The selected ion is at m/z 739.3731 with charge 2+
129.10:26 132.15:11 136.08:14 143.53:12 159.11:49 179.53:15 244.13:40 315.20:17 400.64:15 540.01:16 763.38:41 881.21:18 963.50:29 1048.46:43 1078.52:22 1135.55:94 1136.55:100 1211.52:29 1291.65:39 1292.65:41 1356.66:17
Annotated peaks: 763.38 y7, 963.50 y9 +SI, 1078.52 y10 +D, 1135.55 y11 +G, 1291.65 y13 +GV, 244.13 b3 +SVG, 129.10 y1-H2O, 159.11 a2, 1136.55 y11 isotope, 1292.65 y13 isotope
Suggested sequence: SVGVGDSIAEVESTK
Probability: 90%
Runners-up: none close
PTMs: none | Molecular formula: C61H104N16O26 | Calculated monoisotopic mass: 1476.7308 Da | Precursor mass error: +0.6 ppm | Explained intensity: 70% | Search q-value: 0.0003 | Protein match: Glycine cleavage system H protein (gcvH1, A0A0D8FYA8) | Residues: 62-76 | Taxon: Ferrimicrobium acidiphilum

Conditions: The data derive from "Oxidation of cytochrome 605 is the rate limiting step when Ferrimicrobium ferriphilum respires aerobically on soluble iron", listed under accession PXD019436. Sample source (organism): Ferrimicrobium acidiphilum DSM 19497. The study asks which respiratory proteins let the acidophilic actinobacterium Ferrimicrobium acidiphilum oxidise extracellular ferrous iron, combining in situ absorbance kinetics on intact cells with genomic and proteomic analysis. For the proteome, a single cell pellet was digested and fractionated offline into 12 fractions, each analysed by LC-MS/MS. Conditions of this sample: strain: DSM 19497; material: cells. Proteins were digested with trypsin. The measurements used Orbitrap Fusion as the mass spectrometer and HCD for fragmentation.